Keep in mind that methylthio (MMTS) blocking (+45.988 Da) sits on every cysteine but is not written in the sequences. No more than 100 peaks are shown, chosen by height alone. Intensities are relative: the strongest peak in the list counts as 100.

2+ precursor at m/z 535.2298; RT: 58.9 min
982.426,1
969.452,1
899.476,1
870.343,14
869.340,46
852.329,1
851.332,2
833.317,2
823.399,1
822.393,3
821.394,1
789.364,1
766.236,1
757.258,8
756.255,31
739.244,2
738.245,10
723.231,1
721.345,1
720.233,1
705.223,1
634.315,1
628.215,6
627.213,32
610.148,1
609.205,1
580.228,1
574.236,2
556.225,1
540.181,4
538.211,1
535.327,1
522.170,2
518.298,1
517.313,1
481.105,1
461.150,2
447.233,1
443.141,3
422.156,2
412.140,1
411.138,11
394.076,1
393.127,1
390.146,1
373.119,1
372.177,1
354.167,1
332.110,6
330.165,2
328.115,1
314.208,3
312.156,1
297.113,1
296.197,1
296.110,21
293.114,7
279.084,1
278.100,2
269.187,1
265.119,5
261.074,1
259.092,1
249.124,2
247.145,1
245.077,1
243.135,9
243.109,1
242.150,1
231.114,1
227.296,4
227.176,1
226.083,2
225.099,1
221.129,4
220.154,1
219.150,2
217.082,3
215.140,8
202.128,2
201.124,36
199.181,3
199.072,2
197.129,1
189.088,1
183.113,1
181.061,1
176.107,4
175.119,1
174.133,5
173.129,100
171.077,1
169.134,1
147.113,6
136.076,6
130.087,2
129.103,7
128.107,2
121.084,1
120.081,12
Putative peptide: SLLESEDCK (99%)
Elemental formula: C42H72N10O18S2; Monoisotopic mass: 1068.4467 Da; Error: -1.6 ppm; Cleavages seen: 8 of 8; Order taken from the database: none
Peak annotations: 129.103 y1-H2O, 130.087 y1-NH3, 147.113 y1, 173.129 a2, 174.133 a2 M+1, 183.113 b2-H2O, 189.088 int ES-CO, 199.072 int ES-H2O, 199.181 int LL-CO, 201.124 b2, 202.128 b2 M+1, 215.140 int LE-CO, 217.082 int ES, 227.176 int LL, 243.135 int LE, 245.077 int ED, 278.100 y2-H2O, 279.084 y2-NH3, 296.110 y2, 296.197 b3-H2O, 297.113 y2 M+1, 312.156 int LES-H2O, 314.208 b3, 330.165 int LES, 332.110 int SED, 393.127 y3-H2O, 394.076 int EDC, 411.138 y3, 412.140 y3 M+1, 461.150 int ESED, 481.105 int SEDC, 522.170 y4-H2O, 540.181 y4, 609.205 y5-H2O, 627.213 y5, 628.215 y5 M+1, 738.245 y6-H2O, 739.244 y6-H2O M+1, 756.255 y6, 757.258 y6 M+1, 851.332 y7-H2O, 852.329 y7-H2O M+1, 869.340 y7, 870.343 y7 M+1, 982.426 y8

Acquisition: Origin (species): Arabidopsis thaliana. The sample: strain: Col-0; material: seedlings, 7-day-old; extract: streptavidin pull-down of biotinylated proteins, on-bead trypsin digest. The proteins had been digested by trypsin. Fragmentation was carried out by HCD, with Orbitrap Exploris 480 as the instrument.